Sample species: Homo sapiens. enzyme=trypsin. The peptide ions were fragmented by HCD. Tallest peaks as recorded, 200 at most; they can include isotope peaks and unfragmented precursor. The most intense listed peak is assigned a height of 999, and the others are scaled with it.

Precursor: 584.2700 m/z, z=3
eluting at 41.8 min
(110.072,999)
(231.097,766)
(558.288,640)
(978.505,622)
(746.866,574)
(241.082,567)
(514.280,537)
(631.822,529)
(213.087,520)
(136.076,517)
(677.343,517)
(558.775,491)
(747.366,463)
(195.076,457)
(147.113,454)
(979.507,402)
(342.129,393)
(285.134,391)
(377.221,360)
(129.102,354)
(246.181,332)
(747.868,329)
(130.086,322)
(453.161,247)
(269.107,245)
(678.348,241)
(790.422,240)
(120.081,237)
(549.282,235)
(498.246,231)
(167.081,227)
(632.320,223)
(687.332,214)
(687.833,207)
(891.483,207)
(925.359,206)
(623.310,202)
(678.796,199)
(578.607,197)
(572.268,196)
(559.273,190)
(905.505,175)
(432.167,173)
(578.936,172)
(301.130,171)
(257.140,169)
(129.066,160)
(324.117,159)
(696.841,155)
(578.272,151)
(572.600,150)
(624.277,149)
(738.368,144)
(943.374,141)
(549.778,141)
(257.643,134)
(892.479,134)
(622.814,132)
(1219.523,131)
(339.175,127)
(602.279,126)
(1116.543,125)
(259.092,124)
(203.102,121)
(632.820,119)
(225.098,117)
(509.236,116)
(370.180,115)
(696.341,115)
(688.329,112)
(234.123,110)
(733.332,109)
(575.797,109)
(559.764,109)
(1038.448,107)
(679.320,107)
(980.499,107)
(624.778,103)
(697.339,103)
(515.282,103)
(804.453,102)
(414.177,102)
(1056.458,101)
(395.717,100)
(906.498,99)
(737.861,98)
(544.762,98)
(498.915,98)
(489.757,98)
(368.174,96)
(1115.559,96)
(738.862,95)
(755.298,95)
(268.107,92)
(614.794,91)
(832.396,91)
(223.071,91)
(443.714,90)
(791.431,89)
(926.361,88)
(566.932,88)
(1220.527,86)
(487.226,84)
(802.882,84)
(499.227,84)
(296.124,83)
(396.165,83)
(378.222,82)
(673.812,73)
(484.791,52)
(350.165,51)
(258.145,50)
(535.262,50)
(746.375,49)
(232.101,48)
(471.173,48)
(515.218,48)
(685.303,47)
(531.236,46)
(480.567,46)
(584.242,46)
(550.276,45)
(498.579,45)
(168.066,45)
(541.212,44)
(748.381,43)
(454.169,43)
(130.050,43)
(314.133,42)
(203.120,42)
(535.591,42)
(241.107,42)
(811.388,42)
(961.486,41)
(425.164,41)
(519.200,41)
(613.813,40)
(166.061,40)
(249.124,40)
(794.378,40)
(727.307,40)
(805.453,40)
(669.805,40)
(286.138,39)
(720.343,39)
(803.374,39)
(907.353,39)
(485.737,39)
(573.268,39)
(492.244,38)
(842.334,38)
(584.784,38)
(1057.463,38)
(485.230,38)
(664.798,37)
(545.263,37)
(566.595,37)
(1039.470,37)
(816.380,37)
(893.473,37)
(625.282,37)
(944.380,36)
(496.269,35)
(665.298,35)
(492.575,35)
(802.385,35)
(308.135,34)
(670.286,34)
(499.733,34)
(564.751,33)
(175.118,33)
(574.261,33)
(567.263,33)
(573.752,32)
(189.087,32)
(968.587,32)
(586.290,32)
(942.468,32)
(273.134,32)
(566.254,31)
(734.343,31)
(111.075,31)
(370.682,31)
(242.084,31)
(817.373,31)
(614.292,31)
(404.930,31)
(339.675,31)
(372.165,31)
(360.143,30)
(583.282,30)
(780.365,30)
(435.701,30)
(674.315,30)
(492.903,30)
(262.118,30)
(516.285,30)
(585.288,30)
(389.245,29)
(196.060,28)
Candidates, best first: {"EETEFHSTLYHMVK": "very likely, 90%"}
Chemical formula: C78H115N19O25S
Calculated monoisotopic mass: 1749.8032 Da
Observed mass: 1749.788 Da
Order taken from the database: none
Explained peaks:
* 147.113 = y1
* 246.181 = y2
* 377.221 = y3
* 514.280 = y4
* 677.343 = y5
* 339.175 = y5^2
* 790.422 = y6
* 395.717 = y6^2
* 891.483 = y7
* 978.505 = y8
* 489.757 = y8^2
* 1115.559 = y9
* 558.288 = y9^2
* 631.822 = y10^2
* 696.341 = y11^2
* 746.866 = y12^2
* 498.246 = y12^3
* 811.388 = y13^2
* 259.092 = b2
* 360.143 = b3
* 129.102 = y1-18
* 130.086 = y1-17
* 496.269 = y4-18
* 961.486 = y8-17
* 549.282 = y9-18^2
* 622.814 = y10-18^2
* 623.310 = y10-17^2
* 687.332 = y11-18^2
* 737.861 = y12-18^2
* 802.385 = y13-18^2
* 241.082 = b2-18
* 342.129 = b3-18
* 471.173 = b4-18
* 755.298 = b6-18
* 842.334 = b7-18
* 943.374 = b8-18
* 1056.458 = b9-18
* 1219.523 = b10-18
* 678.796 = b11-18^2
* 231.097 = a2
* 578.272 = precursor-18^3
* 189.087 = internal-ST
* 225.098 = internal-HS
* 257.140 = internal-FH-28
* 269.107 = internal-HM
* 273.134 = internal-YH-28
* 285.134 = internal-FH
* 301.130 = internal-YH
* 368.174 = internal-HMV
* 372.165 = internal-FHS
* 396.165 = internal-EFH-18
* 414.177 = internal-EFH
* 432.167 = internal-YHM
* 531.236 = internal-YHMV
* 110.072 = immonium H
* 120.081 = immonium F
* 136.076 = immonium Y
* 111.075 = immonium H isotope
* 232.101 = a2 isotope
* 242.084 = b2-18 isotope
* 258.145 = internal-FH-28 isotope
* 286.138 = internal-FH isotope
* 339.675 = y5^2 isotope
* 378.222 = y3 isotope
* 498.579 = y12^3 isotope
* 515.282 = y4 isotope
* 516.285 = y4 2nd isotope
* 578.607 = precursor-18^3 isotope
* 632.320 = y10^2 isotope
* 632.820 = y10^2 2nd isotope
* 678.348 = y5 isotope
* 687.833 = y11-18^2 isotope
* 688.329 = y11-18^2 2nd isotope
* 696.841 = y11^2 isotope
* 697.339 = y11^2 2nd isotope
* 738.368 = y12-18^2 isotope
* 747.366 = y12^2 isotope
* 747.868 = y12^2 2nd isotope
* 791.431 = y6 isotope
* 892.479 = y7 isotope
* 944.380 = b8-18 isotope
* 979.507 = y8 isotope
* 1057.463 = b9-18 isotope
* 1220.527 = b10-18 isotope